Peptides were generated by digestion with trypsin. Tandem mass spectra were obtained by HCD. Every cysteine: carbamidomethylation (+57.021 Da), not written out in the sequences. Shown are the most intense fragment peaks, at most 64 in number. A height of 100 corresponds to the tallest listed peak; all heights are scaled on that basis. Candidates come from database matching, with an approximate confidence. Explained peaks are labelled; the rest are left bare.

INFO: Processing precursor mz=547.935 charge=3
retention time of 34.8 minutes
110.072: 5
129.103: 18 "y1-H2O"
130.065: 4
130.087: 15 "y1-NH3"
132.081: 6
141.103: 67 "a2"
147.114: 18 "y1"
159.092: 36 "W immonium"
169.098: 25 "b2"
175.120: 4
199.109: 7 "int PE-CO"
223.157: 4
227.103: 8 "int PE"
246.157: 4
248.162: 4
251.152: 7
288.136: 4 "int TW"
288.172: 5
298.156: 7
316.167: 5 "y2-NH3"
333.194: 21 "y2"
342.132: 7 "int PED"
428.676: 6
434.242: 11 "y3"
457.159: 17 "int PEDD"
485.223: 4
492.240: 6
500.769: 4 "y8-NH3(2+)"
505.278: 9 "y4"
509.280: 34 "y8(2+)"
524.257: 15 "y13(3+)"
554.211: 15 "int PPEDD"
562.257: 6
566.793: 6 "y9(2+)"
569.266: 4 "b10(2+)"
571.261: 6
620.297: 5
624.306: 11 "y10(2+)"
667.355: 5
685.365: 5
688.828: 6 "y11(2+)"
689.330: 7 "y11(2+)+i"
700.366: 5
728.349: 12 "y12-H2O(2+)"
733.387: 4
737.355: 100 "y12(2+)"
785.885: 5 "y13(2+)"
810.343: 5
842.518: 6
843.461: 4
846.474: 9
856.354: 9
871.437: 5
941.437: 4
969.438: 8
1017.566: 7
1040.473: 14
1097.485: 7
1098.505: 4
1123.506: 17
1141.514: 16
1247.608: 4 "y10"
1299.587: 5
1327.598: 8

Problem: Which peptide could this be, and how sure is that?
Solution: APPEDDNREIATWK
Confidence in the match: very strong
Could also be: none in contention